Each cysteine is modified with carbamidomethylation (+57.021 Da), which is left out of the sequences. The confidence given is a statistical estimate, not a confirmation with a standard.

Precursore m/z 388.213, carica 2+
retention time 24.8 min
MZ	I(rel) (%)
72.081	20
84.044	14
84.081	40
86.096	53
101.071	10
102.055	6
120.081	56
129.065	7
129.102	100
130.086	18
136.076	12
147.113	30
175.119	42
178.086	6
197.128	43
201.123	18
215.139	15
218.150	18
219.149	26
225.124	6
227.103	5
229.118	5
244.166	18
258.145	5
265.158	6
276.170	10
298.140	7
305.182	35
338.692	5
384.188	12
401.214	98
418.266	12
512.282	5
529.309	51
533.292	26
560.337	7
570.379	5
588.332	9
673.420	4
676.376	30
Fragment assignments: 129.102: y1-H2O | 86.096: imm(L/I) | 84.081: imm(K-NH3) | 305.182: y3 | 147.113: y1 | 533.292: y5 | 218.150: y2 | 130.086: y1-NH3 | 201.123: y2-NH3 | 215.139: a2 | 84.044: imm(E-H2O) | 418.266: y4 | 102.055: a1 | 225.124: b2-H2O | 258.145: y5-H2O 2+
Assignment: ELDLSAK
Conf.: near certain
Formula: C33H58N8O13 | Matched intensity: 44% | Bond coverage: 5 of 6 | Protein's organism: Pisum sativum | Observed mass: 774.411 Da | Residues whose order the peaks leave open: E1-L2

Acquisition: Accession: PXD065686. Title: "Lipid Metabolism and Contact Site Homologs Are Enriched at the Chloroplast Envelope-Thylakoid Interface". This one is from Lathyrus oleraceus. The peptides result from digestion with trypsin. Instrument | Orbitrap Eclipse.